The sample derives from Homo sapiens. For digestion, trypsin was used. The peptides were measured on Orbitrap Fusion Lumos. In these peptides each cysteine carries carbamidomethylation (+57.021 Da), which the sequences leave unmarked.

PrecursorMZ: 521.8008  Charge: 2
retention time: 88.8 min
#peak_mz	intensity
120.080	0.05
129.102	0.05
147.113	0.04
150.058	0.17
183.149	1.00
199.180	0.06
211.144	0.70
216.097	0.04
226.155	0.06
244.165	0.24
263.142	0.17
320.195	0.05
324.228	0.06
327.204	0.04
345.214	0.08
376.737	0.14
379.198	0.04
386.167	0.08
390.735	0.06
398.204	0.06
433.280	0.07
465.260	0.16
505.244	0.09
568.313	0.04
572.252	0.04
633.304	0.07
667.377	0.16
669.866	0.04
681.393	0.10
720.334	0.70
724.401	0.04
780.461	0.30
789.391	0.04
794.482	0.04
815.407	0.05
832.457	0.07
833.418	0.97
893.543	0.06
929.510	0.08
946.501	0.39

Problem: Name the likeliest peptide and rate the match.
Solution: LPGDKGLVLM
Certainty: 99%

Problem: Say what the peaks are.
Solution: 150.058 y1 | 183.149 a2 | 211.144 b2 | 263.142 y2 | 390.735 b8++ | 398.204 internal PGDK | 465.260 y9++ | 568.313 b6 | 681.393 b7 | 780.461 b8 | 832.457 y8 | 893.543 b9 | 929.510 y9

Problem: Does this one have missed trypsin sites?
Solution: The enzyme failed to cut after K5, giving a count of 1.